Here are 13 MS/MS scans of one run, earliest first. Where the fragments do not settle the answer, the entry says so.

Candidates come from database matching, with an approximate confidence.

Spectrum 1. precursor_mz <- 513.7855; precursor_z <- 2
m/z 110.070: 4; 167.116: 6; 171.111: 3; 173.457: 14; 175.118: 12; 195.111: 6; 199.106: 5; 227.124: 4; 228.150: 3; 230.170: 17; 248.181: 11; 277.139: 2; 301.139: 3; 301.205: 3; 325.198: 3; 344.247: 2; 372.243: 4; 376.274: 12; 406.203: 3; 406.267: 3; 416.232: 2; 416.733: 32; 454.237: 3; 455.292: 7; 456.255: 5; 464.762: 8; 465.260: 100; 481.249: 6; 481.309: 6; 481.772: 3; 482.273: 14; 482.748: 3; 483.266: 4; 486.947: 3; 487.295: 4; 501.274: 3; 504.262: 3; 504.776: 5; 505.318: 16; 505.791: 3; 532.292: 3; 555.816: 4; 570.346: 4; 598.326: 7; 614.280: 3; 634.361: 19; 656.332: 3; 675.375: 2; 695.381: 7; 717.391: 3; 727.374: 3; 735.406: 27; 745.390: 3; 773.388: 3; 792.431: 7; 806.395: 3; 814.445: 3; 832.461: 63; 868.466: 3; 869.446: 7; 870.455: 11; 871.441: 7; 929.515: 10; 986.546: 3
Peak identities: -
Proposed peptide: no reliable match

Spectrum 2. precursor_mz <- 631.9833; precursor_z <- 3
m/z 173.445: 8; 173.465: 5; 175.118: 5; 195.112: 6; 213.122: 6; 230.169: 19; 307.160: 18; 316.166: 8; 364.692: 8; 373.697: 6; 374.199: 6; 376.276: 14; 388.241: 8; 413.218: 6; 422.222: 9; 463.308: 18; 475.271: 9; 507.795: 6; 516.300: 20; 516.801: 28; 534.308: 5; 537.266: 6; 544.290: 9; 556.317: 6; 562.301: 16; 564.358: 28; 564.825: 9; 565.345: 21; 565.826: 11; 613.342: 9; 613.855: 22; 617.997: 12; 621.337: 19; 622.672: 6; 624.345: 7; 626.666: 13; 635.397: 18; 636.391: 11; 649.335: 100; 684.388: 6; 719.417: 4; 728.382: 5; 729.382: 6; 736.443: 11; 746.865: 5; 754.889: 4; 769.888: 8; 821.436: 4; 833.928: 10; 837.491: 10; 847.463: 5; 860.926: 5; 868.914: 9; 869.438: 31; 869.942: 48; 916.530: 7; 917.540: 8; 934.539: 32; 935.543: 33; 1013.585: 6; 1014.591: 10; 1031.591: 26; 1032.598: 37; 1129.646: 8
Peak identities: -
Proposed peptide: not identified

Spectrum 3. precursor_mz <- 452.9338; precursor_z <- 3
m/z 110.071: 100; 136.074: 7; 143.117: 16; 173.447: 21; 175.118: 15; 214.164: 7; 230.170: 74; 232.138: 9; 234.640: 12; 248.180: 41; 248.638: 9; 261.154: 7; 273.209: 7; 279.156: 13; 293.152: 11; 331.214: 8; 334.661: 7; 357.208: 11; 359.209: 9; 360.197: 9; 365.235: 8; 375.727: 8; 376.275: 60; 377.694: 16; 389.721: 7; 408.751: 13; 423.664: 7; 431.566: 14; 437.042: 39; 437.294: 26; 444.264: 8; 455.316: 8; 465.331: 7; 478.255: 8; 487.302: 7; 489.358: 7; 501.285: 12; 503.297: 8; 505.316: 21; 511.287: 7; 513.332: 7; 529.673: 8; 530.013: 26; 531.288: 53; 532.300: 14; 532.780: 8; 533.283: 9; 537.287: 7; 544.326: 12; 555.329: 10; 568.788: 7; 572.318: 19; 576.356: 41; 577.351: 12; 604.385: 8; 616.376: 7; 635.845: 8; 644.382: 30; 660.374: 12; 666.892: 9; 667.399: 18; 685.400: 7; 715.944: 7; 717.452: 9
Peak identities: 376.275 (y1); 505.316 (y2); 576.356 (y3); 357.208 (y4²⁺); 331.214 (b1); 531.288 (b3); 644.382 (b4); 487.302 (y2-H2O); 503.297 (a3); 110.071 (imm(H)); 230.170 (tag ion)
Proposed peptide: (tmt)-TAEIHAEK(tmt) [0.90]
Precursor error: -1.4 ppm
Backbone bonds with an ion: 6 of 7

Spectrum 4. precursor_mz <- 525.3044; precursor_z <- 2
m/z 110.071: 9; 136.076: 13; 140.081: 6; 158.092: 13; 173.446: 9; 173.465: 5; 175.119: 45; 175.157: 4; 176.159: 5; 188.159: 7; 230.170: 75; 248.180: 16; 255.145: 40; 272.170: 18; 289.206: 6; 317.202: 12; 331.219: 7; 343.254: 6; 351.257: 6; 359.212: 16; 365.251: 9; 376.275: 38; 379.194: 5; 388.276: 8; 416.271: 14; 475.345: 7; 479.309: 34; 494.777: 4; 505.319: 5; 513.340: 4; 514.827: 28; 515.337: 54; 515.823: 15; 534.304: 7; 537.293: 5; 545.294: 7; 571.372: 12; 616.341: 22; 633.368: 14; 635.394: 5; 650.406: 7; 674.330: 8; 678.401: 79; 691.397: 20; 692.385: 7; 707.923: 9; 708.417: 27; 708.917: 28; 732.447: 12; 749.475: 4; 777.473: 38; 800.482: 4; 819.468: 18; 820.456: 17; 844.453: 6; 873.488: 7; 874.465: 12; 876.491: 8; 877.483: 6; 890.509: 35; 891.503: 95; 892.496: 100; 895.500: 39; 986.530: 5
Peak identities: -
Proposed peptide: none found
Some peaks fit a peptide that may have been co-isolated: (tmt)-SVVYVPR, charge 2, m/z 524.82; its peaks: 175.119 (y1); 272.170 (y2); 416.271 (b2); 515.337 (b3); 534.304 (y4); 633.368 (y5); 678.401 (b4); 777.473 (b5)

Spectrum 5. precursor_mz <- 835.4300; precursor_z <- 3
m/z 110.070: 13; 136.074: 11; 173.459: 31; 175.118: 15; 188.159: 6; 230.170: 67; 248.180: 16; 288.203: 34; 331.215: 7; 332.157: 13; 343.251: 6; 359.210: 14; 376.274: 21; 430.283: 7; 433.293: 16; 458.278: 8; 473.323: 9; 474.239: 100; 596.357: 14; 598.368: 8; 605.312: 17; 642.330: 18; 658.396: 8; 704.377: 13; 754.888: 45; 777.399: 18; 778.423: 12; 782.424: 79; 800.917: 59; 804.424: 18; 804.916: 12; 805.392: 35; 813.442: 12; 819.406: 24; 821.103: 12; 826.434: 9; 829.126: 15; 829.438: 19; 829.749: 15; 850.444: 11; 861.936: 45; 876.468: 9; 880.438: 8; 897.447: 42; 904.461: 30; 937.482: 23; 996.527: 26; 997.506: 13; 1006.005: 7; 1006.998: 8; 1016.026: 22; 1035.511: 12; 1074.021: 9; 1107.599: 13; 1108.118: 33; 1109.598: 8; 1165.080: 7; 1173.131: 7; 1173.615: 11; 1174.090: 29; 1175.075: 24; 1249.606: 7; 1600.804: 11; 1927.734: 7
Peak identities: -
Proposed peptide: no confident match

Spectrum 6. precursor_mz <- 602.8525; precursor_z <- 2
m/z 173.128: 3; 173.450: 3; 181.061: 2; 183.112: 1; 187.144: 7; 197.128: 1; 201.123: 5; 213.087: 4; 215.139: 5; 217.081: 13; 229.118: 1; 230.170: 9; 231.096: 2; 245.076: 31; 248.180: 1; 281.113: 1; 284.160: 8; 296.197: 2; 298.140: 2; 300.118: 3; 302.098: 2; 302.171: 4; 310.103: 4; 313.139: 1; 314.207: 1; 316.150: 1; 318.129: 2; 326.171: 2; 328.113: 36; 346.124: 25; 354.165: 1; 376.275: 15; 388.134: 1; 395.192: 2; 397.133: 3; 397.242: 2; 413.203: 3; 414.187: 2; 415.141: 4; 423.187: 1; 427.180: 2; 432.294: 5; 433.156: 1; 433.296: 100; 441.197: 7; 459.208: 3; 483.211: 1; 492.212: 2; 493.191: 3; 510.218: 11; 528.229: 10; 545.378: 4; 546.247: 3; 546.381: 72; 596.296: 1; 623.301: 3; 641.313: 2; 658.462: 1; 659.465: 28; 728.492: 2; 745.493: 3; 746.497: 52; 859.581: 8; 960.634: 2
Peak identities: 376.275 (y1); 546.381 (y3); 659.465 (y4); 746.497 (y5); 459.208 (b4); 728.492 (y5-H2O); 441.197 (b4-H2O); 528.229 (b5-H2O); 641.313 (b6-H2O); 215.139 (a2); 284.160 (int TSL-H2O); 302.171 (int TSL); 230.170 (tag ion)
Proposed peptide: (ac)-SLDTSLGLK(tmt) [0.65] / (ac)-SLDTSLLGK(tmt) [0.05]
The order of two neighbouring residues is in doubt.

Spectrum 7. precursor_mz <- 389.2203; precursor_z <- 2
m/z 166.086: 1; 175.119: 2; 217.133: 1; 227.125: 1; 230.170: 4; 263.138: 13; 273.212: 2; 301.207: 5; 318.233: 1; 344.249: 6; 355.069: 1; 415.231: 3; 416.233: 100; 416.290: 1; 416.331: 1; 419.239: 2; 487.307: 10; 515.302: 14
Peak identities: -
Proposed peptide: no confident match

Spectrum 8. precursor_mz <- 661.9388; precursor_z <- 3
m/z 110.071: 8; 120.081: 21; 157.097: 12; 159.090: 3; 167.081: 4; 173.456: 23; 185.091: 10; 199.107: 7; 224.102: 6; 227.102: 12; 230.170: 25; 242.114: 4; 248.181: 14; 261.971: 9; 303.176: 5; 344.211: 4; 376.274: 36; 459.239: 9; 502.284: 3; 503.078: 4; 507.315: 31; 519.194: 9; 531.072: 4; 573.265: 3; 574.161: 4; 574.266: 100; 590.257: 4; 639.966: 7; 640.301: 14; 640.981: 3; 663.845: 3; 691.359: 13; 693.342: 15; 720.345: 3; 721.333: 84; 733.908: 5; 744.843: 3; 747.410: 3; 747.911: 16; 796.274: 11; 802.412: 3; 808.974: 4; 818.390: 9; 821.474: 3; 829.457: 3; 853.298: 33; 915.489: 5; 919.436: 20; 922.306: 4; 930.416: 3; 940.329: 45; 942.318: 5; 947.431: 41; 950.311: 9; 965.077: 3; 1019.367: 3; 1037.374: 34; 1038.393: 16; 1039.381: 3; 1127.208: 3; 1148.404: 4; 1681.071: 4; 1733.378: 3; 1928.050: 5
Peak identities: -
Proposed peptide: no confident match

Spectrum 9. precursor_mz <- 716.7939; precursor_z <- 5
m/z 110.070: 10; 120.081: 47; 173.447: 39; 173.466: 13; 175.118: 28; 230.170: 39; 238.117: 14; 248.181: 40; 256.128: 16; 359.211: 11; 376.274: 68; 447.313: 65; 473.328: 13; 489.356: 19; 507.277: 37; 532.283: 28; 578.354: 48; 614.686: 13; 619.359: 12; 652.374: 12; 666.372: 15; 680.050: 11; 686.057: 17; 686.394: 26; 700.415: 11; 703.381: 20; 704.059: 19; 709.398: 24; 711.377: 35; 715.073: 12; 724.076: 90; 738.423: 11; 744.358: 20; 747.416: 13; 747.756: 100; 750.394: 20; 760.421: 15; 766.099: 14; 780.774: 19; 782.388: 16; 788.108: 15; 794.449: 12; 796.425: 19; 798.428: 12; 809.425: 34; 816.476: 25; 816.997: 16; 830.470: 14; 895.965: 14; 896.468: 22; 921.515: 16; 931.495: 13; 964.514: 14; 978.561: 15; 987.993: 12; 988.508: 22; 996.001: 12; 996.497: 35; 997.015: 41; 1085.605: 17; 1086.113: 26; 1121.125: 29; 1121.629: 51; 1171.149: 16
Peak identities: -
Proposed peptide: no confident match

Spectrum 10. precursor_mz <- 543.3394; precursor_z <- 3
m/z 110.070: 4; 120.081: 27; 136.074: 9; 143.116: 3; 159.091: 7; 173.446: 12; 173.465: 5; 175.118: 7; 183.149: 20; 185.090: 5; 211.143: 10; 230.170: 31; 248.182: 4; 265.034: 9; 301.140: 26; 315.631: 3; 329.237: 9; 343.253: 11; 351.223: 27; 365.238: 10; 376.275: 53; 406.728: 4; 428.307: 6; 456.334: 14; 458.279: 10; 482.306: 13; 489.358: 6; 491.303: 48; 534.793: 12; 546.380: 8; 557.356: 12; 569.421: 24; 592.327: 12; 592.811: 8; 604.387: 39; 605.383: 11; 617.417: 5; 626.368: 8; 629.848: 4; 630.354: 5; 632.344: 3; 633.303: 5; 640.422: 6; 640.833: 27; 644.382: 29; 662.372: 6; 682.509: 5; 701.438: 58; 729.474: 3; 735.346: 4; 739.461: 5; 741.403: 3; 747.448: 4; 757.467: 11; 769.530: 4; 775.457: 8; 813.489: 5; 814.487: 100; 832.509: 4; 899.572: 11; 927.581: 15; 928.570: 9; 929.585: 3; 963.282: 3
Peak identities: 376.275 (y1); 491.303 (y2); 604.387 (y3); 701.438 (y4); 351.223 (y4²⁺); 329.237 (b1); 428.307 (b2); 557.356 (b3); 644.382 (b4); 757.467 (b5); 814.487 (b6); 626.368 (b4-H2O); 739.461 (b5-H2O); 729.474 (a5); 183.149 (int LP-CO); 211.143 (int LP); 230.170 (tag ion)
Proposed peptide: (tmt)-VVESLGLPLDK(tmt) [0.99]
Precursor error: +0.1 ppm
Backbone bonds with an ion: 10 of 10

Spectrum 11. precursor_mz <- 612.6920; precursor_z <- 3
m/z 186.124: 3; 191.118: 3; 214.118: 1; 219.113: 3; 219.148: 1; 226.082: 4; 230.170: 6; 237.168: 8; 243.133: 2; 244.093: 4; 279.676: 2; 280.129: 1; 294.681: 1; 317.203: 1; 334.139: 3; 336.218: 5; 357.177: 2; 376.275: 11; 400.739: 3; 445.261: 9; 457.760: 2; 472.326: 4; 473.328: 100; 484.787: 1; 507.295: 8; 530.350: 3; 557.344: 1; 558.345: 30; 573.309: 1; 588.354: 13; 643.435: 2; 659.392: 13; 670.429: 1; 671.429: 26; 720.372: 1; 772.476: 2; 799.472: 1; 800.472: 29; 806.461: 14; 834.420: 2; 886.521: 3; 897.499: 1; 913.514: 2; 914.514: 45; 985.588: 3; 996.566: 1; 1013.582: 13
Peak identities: 376.275 (y1); 473.328 (y2); 237.168 (y2²⁺); 530.350 (y3); 643.435 (y4); 772.476 (y5); 507.295 (y12³⁺); 317.203 (b1); 230.170 (tag ion)
Proposed peptide: (tmt)-SSFFGPLVELGPK(tmt) [0.55]

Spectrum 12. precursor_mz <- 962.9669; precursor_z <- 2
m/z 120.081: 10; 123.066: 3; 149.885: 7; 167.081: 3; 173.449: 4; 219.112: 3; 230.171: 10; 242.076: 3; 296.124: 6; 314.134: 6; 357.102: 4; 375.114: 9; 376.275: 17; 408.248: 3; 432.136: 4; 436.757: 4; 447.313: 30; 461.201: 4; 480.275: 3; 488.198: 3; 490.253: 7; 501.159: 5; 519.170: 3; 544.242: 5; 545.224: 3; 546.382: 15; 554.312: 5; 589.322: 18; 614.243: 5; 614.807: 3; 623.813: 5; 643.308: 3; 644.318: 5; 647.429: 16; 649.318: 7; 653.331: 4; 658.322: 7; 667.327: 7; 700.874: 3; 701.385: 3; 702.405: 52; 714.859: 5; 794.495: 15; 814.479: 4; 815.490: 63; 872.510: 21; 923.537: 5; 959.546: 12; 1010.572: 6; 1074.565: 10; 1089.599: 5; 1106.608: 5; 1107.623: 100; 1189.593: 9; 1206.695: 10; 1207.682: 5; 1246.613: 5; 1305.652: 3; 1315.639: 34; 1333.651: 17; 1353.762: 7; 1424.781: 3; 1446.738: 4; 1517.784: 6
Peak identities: -
Proposed peptide: no confident match

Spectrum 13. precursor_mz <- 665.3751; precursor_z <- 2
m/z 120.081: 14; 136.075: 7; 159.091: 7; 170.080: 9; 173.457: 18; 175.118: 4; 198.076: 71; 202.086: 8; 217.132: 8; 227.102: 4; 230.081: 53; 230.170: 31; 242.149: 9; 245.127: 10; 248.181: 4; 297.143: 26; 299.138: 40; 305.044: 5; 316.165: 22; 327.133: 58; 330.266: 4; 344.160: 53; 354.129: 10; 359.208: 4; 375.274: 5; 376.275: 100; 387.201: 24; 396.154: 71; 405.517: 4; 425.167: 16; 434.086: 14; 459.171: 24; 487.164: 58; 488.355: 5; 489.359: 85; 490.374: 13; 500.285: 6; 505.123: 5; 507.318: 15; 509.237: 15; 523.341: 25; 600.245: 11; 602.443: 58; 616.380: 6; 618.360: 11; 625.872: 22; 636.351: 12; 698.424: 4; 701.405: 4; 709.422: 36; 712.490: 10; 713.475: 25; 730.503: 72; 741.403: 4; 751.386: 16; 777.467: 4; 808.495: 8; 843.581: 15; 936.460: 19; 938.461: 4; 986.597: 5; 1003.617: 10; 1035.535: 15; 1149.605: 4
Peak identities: -
Proposed peptide: no peptide assigned

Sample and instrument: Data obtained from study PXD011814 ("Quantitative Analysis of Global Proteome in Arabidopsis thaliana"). Taxon: Arabidopsis thaliana. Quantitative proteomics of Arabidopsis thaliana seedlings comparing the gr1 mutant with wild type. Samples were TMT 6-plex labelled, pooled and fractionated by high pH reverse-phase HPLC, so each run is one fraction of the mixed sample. The sample: material: seedling. Digest: trypsin. Instrument = Q Exactive; fragmentation = HCD.